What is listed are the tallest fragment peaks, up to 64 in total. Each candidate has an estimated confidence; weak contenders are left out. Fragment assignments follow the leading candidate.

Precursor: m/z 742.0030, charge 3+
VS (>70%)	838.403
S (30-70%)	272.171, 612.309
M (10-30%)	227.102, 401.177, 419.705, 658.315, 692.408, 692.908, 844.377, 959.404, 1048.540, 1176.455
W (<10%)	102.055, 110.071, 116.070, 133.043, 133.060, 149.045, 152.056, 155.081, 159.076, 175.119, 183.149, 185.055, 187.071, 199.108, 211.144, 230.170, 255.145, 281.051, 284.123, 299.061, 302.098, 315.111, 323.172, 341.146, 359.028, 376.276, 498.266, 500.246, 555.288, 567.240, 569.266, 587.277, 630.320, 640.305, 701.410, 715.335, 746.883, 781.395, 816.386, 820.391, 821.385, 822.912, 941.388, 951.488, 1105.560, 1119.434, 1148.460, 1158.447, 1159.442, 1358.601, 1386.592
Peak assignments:
m/z 102.055: E immonium
m/z 133.043: C(cam) immonium
m/z 155.081: internal GP
m/z 159.076: internal SA
m/z 175.119: y1
m/z 183.149: internal PL-CO
m/z 187.071: internal GE
m/z 199.108: internal PE-CO
m/z 211.144: internal PL
m/z 227.102: internal PE
m/z 255.145: y2-NH3
m/z 272.171: y2
m/z 284.123: internal PEG
m/z 302.098: internal GED
m/z 315.111: internal C[Carbamidomethyl]GP
m/z 341.146: internal PEGG
m/z 401.177: b3
m/z 419.705: y8++
m/z 498.266: y4
m/z 500.246: b4
m/z 555.288: y5
m/z 567.240: internal PEGGPE
m/z 569.266: b5-H2O
m/z 587.277: b5
m/z 612.309: y6
m/z 630.320: a6
m/z 640.305: b6-H2O
m/z 658.315: b6
m/z 715.335: b7
m/z 816.386: a8
m/z 820.391: y8-H2O
m/z 821.385: y8-NH3
m/z 838.403: y8
m/z 844.377: b8
m/z 941.388: b9-H2O
m/z 951.488: y9
m/z 959.404: b9
m/z 1048.540: y10
m/z 1105.560: y11
m/z 1119.434: b10
m/z 1148.460: a11
m/z 1158.447: b11-H2O
m/z 1159.442: b11-H2O M+1
m/z 1176.455: b11
m/z 1358.601: a13
m/z 1386.592: b13
Proposed sequence: REDVSAGEDC[Carbamidomethyl]GPLPEGGPEPR
Probability correct: 99%
Could also be: none found
Mass error: +0.4 ppm
Explained intensity: 85%
Backbone bonds with an ion: 16 of 20
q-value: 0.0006
Protein match: Pro-opiomelanocortin (POMC, P01189)
Protein positions: 104-124
Protein's organism: Homo sapiens
Observed mass: 2222.987 Da
Order not shown by the fragments: R1-D3, P14-E15, P18-E19

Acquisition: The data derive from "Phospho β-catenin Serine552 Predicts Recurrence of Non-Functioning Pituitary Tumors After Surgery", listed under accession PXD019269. organism=Homo sapiens. Recorded for this sample: material: pituitary tumour tissue; clinical group: non-functioning pituitary tumour; extract: TiO2 phosphopeptide enrichment; tmt channels: non-invasive/non-recurrent (126), invasive (127, 129), recurrent (130); fraction: bRPLC fraction 11. Protease: trypsin. Acquisition details: instrument LTQ Orbitrap, fragmentation HCD.